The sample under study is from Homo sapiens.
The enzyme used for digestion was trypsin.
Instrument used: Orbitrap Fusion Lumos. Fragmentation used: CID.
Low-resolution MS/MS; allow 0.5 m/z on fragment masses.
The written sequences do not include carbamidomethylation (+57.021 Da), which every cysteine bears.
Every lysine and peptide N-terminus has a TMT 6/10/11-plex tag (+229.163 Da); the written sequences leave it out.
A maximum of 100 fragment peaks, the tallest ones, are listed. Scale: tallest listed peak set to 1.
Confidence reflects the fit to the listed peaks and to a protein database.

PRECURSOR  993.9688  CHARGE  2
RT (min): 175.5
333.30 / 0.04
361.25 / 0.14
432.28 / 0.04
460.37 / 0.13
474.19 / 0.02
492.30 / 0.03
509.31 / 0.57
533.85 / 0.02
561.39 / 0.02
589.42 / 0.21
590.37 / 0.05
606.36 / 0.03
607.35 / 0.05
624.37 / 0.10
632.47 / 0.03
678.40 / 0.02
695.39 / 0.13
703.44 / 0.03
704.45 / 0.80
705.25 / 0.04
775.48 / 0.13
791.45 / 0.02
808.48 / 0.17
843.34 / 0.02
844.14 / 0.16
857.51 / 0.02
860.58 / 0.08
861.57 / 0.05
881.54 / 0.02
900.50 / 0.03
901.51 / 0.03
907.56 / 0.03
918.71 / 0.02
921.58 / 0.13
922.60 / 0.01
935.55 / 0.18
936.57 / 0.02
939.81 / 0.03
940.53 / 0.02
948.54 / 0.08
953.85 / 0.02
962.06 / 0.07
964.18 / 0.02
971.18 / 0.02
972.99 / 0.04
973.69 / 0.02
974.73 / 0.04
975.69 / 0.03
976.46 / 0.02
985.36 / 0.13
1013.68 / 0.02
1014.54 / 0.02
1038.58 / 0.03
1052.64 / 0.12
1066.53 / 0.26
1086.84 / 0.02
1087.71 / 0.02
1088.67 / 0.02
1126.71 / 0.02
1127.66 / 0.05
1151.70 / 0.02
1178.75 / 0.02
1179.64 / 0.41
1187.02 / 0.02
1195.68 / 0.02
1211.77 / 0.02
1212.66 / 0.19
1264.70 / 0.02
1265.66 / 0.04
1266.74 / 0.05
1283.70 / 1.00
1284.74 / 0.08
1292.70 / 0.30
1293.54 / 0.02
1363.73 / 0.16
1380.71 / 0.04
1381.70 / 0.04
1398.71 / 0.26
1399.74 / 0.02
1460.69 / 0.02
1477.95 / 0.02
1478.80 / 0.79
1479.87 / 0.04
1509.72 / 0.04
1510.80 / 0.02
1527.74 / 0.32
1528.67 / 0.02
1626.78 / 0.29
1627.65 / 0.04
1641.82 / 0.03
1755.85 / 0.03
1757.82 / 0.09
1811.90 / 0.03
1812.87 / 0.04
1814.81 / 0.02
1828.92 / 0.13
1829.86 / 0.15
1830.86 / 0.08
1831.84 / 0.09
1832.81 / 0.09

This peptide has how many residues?
15 residues long.

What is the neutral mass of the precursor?
The expression (m/z − 1.00728) × 2 evaluates to 1985.923 Da.

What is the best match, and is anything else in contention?
MVEDACMLLADYNGR - 99%

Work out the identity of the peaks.
333.30 (a1); 361.25 (b1); 432.28 (a2); 460.37 (b2); 492.30 (y4-NH3); 509.31 (y4); 561.39 (a3); 589.42 (b3); 590.37 (b3 M+1); 606.36 (y5-H2O); 607.35 (y5-NH3); 624.37 (y5); 695.39 (y6); 704.45 (b4); 775.48 (b5); 791.45 (y7-NH3); 808.48 (y7); 907.56 (a6); 921.58 (y8); 922.60 (y8 M+1); 935.55 (b6); 936.57 (b6 M+1); 985.36 (prec-H2O(2+)); 1038.58 (a7); 1052.64 (y9); 1066.53 (b7); 1151.70 (a8); 1179.64 (b8); 1212.66 (y10); 1264.70 (a9); 1265.66 (y11-H2O); 1266.74 (y11-NH3); 1283.70 (y11); 1284.74 (y11 M+1); 1292.70 (b9); 1293.54 (b9 M+1); 1363.73 (b10); 1380.71 (y12-H2O); 1381.70 (y12-NH3); 1398.71 (y12); 1399.74 (y12 M+1); 1478.80 (b11); 1479.87 (b11 M+1); 1509.72 (y13-H2O); 1527.74 (y13); 1528.67 (y13 M+1); 1626.78 (y14); 1627.65 (y14 M+1); 1641.82 (b12); 1755.85 (b13); 1812.87 (b14)

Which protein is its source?
Regulation of nuclear pre-mRNA domain-containing protein 1A (RPRD1A, Q96P16), residues 215 to 229.